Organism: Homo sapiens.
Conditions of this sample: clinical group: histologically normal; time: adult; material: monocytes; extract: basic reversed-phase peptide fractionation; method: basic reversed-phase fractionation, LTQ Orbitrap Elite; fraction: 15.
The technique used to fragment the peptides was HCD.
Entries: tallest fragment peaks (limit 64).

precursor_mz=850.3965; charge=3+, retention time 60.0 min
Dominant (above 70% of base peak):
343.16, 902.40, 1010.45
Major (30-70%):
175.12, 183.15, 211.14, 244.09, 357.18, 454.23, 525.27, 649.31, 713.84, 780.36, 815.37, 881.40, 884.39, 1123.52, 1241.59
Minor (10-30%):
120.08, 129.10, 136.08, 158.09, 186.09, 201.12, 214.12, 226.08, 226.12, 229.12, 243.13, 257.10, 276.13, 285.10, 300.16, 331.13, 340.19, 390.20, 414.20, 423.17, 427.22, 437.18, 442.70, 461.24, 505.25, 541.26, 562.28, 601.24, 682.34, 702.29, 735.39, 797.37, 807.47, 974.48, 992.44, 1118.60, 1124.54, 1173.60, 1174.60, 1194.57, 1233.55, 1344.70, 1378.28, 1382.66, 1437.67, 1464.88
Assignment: HM(ox)SQTTISPLENAIETMSTANEK, high, 99%
Mods: oxidation on M2
Theoretical neutral mass: 2548.1785 Da
Error: -4.3 ppm
Cleavages seen: 16 of 22
Protein match: Dedicator of cytokinesis protein 2 (DOCK2, Q92608)
Organism: Homo sapiens
Observed mass: 2548.168 Da
Order taken from the database: H1-M2, S3-T5, P9-L10, N21-K23
Peak annotations: y1-H2O (129.10) | internal NA-CO (158.09) | internal PL-CO (183.15) | internal NA (186.09) | internal IS (201.12) | internal PL (211.14) | internal EN-H2O (226.08) | internal LE (243.13) | internal EN (244.09) | b2 (285.10) | internal PLE (340.19) | internal LEN (357.18) | y3 (390.20) | internal SPLE (427.22) | b8-H2O^2 (442.70) | internal PLEN (454.23) | y4 (461.24) | internal PLENA (525.27) | y5 (562.28) | b5 (601.24) | y6 (649.31) | b6 (702.29) | b13^2 (713.84) | y7 (780.36) | b7-H2O (797.37) | b7 (815.37) | y8 (881.40) | b8-H2O (884.39) | b8 (902.40) | y9-H2O (992.44) | y9 (1010.45) | y10 (1123.52) | y21-NH3^2 (1124.54) | y11 (1194.57) | b11 (1241.59) | y13 (1437.67)